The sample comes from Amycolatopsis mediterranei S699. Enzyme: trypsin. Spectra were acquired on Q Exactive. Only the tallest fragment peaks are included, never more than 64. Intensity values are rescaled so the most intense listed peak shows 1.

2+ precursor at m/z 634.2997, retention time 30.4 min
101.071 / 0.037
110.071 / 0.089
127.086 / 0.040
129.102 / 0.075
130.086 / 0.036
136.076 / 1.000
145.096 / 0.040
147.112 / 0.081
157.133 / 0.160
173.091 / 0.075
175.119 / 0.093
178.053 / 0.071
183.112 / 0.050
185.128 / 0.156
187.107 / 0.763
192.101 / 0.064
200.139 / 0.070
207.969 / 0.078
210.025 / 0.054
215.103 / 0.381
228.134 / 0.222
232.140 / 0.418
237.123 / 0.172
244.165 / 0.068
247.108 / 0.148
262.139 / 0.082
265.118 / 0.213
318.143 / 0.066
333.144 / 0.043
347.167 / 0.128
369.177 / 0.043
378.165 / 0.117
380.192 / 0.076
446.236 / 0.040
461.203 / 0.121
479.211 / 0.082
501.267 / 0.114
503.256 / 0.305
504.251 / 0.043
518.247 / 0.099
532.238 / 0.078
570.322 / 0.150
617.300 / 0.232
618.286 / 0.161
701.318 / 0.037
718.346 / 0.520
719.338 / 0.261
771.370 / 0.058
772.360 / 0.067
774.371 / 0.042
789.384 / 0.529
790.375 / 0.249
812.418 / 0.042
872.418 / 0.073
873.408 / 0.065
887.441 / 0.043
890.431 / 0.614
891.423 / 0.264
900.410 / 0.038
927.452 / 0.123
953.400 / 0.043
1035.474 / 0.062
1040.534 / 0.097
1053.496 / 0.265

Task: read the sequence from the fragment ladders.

Neutral mass 1266.585 Da (precursor m/z 634.2997, 2+).

y series, reading in from the C-terminus, initial value water plus a proton (19.018):
y1 175.119: +156.101 = R
y2 232.140: +57.021 = G
y3 347.167: +115.027 = D
y4 446.236: +99.069 = V
y5 503.256: +57.020 = G
y6 617.300: +114.044 = N
y7 718.346: +101.046 = T
y8 789.384: +71.038 = A
y9 890.431: +101.047 = T
y10 1053.496: +163.065 = Y
From the end of the y ladder to the whole peptide (MH+): 214.10 = a mass that would fit D + V

In the b series, reading runs from the N-terminus and begins at a proton (1.007):
b2 215.103: +214.096 = a mass that would fit D + V
b3 378.165: +163.062 = Y
b4 479.211: +101.046 = T

Putting the steps together: {214.096}YTATNGVDGR. This is not a full sequence.

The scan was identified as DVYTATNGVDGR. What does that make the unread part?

The gap of 214.096 is DV, calculated 214.095.
Peptide mass: 1266.584 Da (calculated).

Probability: 99%
Peak annotations:
ion	m/z
imm Y	136.076
int TA-CO	145.096
int TA	173.091
y1	175.119
a2	187.107
b2	215.103
y2	232.140
int YT-CO	237.123
int YT-H2O	247.108
int YT	265.118
y3	347.167
b3	378.165
y4	446.236
b4-H2O	461.203
b4	479.211
y5	503.256
y10-H2O^2+	518.247
b5-H2O	532.238
y6	617.300
y7-NH3	701.318
y7	718.346
y8-H2O	771.370
y8-NH3	772.360
y8	789.384
y9-H2O	872.418
y9-NH3	873.408
y9	890.431
y10	1053.496